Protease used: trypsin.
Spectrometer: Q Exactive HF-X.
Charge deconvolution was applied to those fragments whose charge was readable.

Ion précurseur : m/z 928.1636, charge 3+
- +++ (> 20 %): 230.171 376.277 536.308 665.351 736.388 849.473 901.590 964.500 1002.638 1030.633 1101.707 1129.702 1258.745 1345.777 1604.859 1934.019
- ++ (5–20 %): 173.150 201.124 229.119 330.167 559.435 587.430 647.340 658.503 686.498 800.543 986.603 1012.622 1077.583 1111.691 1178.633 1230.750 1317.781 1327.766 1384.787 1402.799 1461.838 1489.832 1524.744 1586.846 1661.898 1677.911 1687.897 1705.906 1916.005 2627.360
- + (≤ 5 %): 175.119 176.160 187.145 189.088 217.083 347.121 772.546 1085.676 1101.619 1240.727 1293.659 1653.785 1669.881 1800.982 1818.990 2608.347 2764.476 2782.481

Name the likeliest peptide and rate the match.
(+229.16)-K(+229.16)VNETVESGSDTLDLAEC(+57.02)K(+229.16)
Assignment confidence: very strong

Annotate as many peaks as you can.
int ES-CO = 189.088, int TV = 201.124, int ES = 217.083, int VE = 229.119, tag ion = 230.171, int ETV = 330.167, int SGSD = 347.121, y1 = 376.277, y2 = 536.308, a1 = 559.435, b1 = 587.430, y9²⁺ = 647.340, a2 = 658.503, y3 = 665.351, b2 = 686.498, y4 = 736.388, a3 = 772.546, b3 = 800.543, y5 = 849.473, y6 = 964.500, a5 = 1002.638, b5-H2O = 1012.622, b5 = 1030.633, y7 = 1077.583, a6 = 1101.707, b6-H2O = 1111.691, b6 = 1129.702, y8 = 1178.633, a7 = 1230.750, b7-H2O = 1240.727, b7 = 1258.745, y9 = 1293.659, a8 = 1317.781, b8-H2O = 1327.766, b8 = 1345.777, b9-H2O = 1384.787, b9 = 1402.799, a10 = 1461.838, b10 = 1489.832, y12 = 1524.744, b11-H2O = 1586.846, b11 = 1604.859, y13 = 1653.785, a12 = 1677.911, b12-H2O = 1687.897, b12 = 1705.906, b13-H2O = 1800.982, b13 = 1818.990, b14-H2O = 1916.005, b14 = 1934.019, precursor = 2782.481

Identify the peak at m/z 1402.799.
m/z 1402.799 = b9; the first 9 residues (KVNETVESG), charge 1+.

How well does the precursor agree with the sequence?
Compared with the calculated m/z (928.1631), the error amounts to +0.5 ppm.